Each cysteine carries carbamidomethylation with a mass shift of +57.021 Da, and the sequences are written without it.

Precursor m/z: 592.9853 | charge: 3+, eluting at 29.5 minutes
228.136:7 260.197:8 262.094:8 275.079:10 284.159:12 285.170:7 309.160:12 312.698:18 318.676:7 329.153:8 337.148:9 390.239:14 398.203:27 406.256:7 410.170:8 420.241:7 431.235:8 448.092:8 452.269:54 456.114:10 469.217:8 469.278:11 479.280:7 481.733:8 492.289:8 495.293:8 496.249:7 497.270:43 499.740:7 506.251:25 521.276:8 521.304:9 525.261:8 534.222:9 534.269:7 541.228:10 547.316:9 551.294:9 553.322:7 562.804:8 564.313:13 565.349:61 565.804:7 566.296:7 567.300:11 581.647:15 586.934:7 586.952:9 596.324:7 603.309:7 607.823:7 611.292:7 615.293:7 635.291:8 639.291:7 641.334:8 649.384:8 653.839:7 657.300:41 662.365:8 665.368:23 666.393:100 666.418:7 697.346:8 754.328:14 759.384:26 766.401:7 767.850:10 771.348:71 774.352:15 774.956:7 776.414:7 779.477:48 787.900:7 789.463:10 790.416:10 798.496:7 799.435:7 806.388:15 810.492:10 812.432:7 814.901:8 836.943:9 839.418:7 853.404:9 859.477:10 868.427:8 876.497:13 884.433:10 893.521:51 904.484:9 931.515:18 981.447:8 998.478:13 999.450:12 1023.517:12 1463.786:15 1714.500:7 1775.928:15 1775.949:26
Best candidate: PQTAVCNLNITLPAHK 0.99
Mods: only the fixed ones
Monoisotopic mass: 1775.9352 Da
Precursor error: -0.7 ppm
Bond coverage: 10 of 15
From protein: Ankyrin-3 (Ank3, G5E8K5)
Residues: 1426-1441
Protein's organism: Mus musculus
Precursor neutral mass: 1775.934 Da
Assigned peaks:
mz,ion
452.269,y4
565.349,y5
666.393,y6
779.477,y7
390.239,y7++
893.521,y8
776.414,y14++
398.203,b4
497.270,b5
657.300,b6
771.348,b7
884.433,b8
998.478,b9
876.497,y8-NH3
495.293,y9-NH3++
309.160,b3-H2O
639.291,b6-H2O
754.328,b7-NH3
981.447,b9-NH3
469.278,a5
228.136,int(NL)
275.079,int(CN)

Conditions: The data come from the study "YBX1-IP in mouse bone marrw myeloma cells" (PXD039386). The sample was sourced from Mus musculus. Conditions of this sample: material: bone marrow myeloma cells; treatment: immunoprecipitation with anti-YBX1 antibody; extract: YBX1 immunoprecipitate, in-gel trypsin digest. The protein sample was treated with trypsin for digestion. Run on Q Exactive HF, fragmented with CID.